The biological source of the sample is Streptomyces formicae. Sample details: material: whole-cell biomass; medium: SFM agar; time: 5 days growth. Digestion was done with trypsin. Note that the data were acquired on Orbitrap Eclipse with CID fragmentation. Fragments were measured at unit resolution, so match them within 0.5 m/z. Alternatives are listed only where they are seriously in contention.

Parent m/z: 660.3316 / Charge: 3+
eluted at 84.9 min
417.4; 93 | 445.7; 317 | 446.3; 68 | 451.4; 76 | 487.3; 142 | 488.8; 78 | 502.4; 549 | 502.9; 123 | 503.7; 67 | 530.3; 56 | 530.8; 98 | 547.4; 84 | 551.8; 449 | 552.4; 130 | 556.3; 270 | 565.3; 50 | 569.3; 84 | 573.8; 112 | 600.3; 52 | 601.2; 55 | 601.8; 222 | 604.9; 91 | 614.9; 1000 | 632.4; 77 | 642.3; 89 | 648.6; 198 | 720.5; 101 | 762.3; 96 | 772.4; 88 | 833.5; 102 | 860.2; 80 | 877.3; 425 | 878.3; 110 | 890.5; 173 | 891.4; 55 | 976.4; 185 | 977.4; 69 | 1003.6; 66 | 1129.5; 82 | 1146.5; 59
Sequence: (+304.21)-ASAWLGLVDDNNDER, very likely
Modifications: a TMTpro tag on the N-terminus
Mass error: +0.7 ppm
Bond coverage: 6 of 14
Taxon: Streptomyces formicae
Precursor neutral mass: 1977.973 Da
Explained peaks:
762.3 y6
877.3 y7
976.4 y8
488.8 y8^2
1146.5 y10
573.8 y10^2
720.5 b4
833.5 b5
417.4 b5^2
890.5 b6
445.7 b6^2
1003.6 b7
502.4 b7^2
551.8 b8^2
1129.5 y10-NH3
600.3 b9-H2O^2
878.3 y7 13C
891.4 b6 13C
977.4 y8 13C